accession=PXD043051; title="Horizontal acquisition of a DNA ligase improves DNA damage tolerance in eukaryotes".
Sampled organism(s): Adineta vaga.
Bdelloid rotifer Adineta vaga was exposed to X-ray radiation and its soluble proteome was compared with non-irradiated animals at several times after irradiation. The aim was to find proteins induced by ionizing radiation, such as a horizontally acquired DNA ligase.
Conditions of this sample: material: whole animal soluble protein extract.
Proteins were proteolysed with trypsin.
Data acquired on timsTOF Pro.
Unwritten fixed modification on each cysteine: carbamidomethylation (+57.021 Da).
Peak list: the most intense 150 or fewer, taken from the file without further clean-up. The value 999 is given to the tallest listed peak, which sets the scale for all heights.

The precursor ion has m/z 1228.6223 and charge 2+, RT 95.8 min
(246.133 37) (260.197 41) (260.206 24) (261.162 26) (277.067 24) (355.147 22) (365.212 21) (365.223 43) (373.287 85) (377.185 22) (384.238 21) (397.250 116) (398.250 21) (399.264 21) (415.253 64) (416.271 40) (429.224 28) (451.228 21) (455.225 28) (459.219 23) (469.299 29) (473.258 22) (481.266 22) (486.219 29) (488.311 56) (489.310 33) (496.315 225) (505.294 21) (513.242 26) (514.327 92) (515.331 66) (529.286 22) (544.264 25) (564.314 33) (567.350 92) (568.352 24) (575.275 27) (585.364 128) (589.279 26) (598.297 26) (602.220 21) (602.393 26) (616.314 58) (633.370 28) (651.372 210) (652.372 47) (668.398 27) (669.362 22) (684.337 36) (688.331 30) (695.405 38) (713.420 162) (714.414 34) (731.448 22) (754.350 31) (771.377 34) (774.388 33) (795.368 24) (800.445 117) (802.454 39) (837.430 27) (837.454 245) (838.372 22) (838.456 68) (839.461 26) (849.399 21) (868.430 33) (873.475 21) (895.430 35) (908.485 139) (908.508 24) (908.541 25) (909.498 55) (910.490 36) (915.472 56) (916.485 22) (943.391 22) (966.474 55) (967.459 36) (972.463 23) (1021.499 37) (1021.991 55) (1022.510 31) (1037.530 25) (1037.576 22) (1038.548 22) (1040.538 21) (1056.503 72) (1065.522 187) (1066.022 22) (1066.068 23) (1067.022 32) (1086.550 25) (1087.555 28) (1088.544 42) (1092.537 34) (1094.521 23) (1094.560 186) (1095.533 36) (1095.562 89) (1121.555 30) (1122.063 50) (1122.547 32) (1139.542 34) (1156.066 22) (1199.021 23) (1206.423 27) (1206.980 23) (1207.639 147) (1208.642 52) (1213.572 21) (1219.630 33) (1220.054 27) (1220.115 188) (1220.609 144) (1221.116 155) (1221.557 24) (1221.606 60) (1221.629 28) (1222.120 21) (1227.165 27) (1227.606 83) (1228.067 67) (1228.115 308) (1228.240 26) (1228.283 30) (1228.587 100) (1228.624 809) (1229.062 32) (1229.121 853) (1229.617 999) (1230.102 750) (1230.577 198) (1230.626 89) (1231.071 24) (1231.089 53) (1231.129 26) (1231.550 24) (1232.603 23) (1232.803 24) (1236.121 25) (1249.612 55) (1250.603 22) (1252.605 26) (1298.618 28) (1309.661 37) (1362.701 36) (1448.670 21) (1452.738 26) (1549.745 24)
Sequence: TLISVAQSDGNYLGEAWYDILK (confidence 0.99)
PTMs: none
Intensity explained: 59%
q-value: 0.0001
Neutral mass: 2455.230 Da
Residues the ladder does not order: T1-L2, I3-S4, G10-N11, L21-K22
Explained peaks: 260.197 y2 +LK | 373.287 y3 +I | 488.311 y4 +D | 651.372 y5 +Y | 837.454 y6 +W | 908.485 y7 +A | 1037.530 y8 +E | 1094.560 y9 +G | 1207.639 y10 +L | 771.377 y13^2 +GNY | 1021.499 y18^2 | 1121.555 y20^2 +IS | 415.253 b4 | 514.327 b5 +V | 585.364 b6 +A | 713.420 b7 +Q | 800.445 b8 +S | 915.472 b9 +D | 1086.550 b11 +GN | 1249.612 b12 +Y | 1362.701 b13 +L | 633.370 y5-18 | 1056.503 y19-17^2 | 397.250 b4-18 | 496.315 b5-18 | 567.350 b6-18 | 695.405 b7-18 | 1232.603 b12-17 | 1221.606 a12 | 1219.630 parent-18^2 | 1220.115 parent-17^2 | 1228.624 parent^2 | 398.250 b4-18 13C | 489.310 y4 13C | 515.331 b5 13C | 568.352 b6-18 13C | 652.372 y5 13C | 838.456 y6 13C | 839.461 y6 13C2 | 1087.555 b11 13C | 1095.562 y9 13C | 1122.063 y20^2 13C | 1208.642 y10 13C | 1220.609 parent-17^2 13C | 1221.116 parent-17^2 13C2 | 1229.121 parent^2 13C | 1229.617 parent^2 13C2